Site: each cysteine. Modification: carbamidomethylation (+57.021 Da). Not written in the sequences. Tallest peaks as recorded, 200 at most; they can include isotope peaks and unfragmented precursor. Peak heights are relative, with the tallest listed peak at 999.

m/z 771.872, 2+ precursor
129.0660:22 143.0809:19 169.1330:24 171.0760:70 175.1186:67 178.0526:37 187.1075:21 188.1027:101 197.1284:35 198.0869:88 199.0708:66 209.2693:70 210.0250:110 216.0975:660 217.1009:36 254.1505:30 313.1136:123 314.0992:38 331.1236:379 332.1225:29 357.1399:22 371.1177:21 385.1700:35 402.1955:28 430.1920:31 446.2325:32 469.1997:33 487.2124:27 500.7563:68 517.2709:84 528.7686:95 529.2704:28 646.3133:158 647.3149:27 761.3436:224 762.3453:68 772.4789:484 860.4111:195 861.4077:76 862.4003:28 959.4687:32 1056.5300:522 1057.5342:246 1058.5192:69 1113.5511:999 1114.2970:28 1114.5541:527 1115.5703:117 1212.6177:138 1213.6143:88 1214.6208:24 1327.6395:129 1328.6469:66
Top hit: NTDVGPVVDEAAAER
Conf.: firm
Calculated mass: 1541.7322 Da; Bond coverage: 11 of 14; Source protein: NAD-dependent aldehyde dehydrogenase (RAM_03975, A0A9R0NRG6); Protein positions: 323-337; Species: Amycolatopsis mediterranei
Explained peaks: y11 = 1113.5511, b2 = 216.0975, y11 M+1 = 1114.5541, y10 = 1056.5300, b3 = 331.1236, y10 M+1 = 1057.5342, y7 = 761.3436, y8 = 860.4111, y6 = 646.3133, y12 = 1212.6177, y13 = 1327.6395, b3-H2O = 313.1136, a2 = 188.1027, y10++ = 528.7686, y12 M+1 = 1213.6143, b2-H2O = 198.0869, y5 = 517.2709, y8 M+1 = 861.4077, y7 M+1 = 762.3453, y1 = 175.1186, y13 M+1 = 1328.6469, b2-NH3 = 199.0708, b3-NH3 = 314.0992, b2 M+1 = 217.1009, int PV = 197.1284, b5-H2O = 469.1997, y4 = 446.2325, y9 = 959.4687, b4 = 430.1920, int VGP = 254.1505, y10++ M+1 = 529.2704, a4 = 402.1955, y6 M+1 = 647.3149, b5 = 487.2124, y12 M+2 = 1214.6208, int PV-CO = 169.1330, int AA = 143.0809

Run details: Species of origin: Amycolatopsis mediterranei S699. Conditions of this sample: material: cells. Peptides were produced with trypsin as the protease. For these measurements the instrument was Q Exactive.